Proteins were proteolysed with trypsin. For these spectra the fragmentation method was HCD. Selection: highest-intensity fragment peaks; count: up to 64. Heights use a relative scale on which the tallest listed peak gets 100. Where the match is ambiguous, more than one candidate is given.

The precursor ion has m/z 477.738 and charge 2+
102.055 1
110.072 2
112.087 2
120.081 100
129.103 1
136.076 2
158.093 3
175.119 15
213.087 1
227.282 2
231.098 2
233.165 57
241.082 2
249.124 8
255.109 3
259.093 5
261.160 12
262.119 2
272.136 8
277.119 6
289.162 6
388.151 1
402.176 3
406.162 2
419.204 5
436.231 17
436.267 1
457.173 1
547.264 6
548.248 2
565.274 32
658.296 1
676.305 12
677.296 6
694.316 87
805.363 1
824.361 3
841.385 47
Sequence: LFEEFNR
How sure: high, 99%
Modifications: none
Formula: C44H63N11O13
Explained intensity: 96%
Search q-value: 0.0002
Measured neutral mass: 953.461 Da
Order not fixed by the main ion series: none
What each peak is: immonium E 102.06, immonium R-NH3 112.09, immonium F 120.08, y1-NH3 158.09, y1 175.12, internal EE-CO 231.10, a2 233.17, internal EE-H2O 241.08, internal FE-CO 249.12, internal EE 259.09, b2 261.16, internal FN 262.12, y2-NH3 272.14, internal FE 277.12, y2 289.16, internal FEE-H2O 388.15, internal FEE 406.16, y3-NH3 419.20, y3 436.23, y4-H2O 547.26, y4-NH3 548.25, y4 565.27, y5-H2O 676.31, y5-NH3 677.30, y5 694.32, y6-NH3 824.36, y6 841.39